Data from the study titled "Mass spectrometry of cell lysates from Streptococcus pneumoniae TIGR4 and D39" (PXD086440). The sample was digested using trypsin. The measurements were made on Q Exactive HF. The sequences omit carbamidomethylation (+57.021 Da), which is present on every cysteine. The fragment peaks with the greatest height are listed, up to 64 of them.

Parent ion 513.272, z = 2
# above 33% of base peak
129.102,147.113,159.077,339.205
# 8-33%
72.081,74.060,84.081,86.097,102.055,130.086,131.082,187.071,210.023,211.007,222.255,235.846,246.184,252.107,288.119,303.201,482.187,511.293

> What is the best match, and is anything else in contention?
TGELNHQVK
Match confidence: 99%

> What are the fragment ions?
147.113: y1 | 246.184: y2 | 511.293: y4 | 159.077: b2 | 288.119: b3 | 129.102: y1-H2O | 130.086: y1-NH3 | 74.060: a1 | 131.082: a2 | 187.071: internal GE | 72.081: imm. V | 84.081: imm. K-NH3 | 86.097: imm. L/I | 102.055: imm. E

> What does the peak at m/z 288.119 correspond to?
What appears at m/z 288.119 is b3, namely the first 3 residues (TGE), charge 1+.